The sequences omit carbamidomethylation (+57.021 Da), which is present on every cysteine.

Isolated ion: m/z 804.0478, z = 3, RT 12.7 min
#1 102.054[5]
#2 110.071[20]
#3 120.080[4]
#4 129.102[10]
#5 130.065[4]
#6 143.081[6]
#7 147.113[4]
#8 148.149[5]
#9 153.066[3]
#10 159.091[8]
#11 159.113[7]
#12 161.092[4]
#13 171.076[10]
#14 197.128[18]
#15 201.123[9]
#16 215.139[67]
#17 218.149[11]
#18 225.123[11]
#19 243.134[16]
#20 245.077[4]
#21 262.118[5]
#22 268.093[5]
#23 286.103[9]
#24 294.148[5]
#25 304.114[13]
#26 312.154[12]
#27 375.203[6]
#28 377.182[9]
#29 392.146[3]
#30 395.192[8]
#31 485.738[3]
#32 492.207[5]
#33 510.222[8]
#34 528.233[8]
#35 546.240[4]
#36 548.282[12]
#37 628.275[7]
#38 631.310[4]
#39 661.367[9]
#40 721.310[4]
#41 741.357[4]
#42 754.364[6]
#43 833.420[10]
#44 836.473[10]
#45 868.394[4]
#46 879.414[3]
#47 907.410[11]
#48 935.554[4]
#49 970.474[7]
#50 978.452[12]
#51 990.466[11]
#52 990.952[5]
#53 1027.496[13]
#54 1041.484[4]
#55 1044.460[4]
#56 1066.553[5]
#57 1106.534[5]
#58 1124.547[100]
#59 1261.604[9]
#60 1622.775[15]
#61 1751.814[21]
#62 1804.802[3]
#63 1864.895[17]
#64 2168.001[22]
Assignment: ELSTDIEDFVHPGHGDLSGWAK (confidence 0.99)
Chemical formula: C107H156N28O36; Error: -0.9 ppm; Share of listed intensity explained: 71%; Cleavages seen: 14 of 21; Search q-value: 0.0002; Stretches of unproven order: E1-L2, S3-T4, D8-V10, G15-D16, S18-W20
Marked peaks: 102.05 -> a1, 110.07 -> immonium H, 120.08 -> immonium F, 129.10 -> y1-H2O, 147.11 -> y1, 159.09 -> immonium W, 201.12 -> y2-NH3, 215.14 -> a2, 218.15 -> y2, 225.12 -> b2-H2O, 243.13 -> b2, 245.08 -> int. ED, 286.10 -> int. STD-H2O, 304.11 -> int. STD, 312.15 -> b3-H2O, 392.15 -> int. EDF, 485.74 -> y9²⁺, 528.23 -> b5-H2O, 546.24 -> b5, 548.28 -> y5, 631.31 -> y12²⁺, 661.37 -> y6, 833.42 -> y8, 970.47 -> y9, 990.47 -> y18²⁺, 1027.50 -> y10, 1106.53 -> y11-H2O, 1124.55 -> y11, 1261.60 -> y12, 1622.78 -> y15, 1751.81 -> y16, 1864.90 -> y17, 2168.00 -> y20

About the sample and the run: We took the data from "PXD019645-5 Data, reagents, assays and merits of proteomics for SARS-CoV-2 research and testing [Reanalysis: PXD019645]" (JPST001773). The digestion used trypsin. The measurements were made on Orbitrap Fusion Lumos.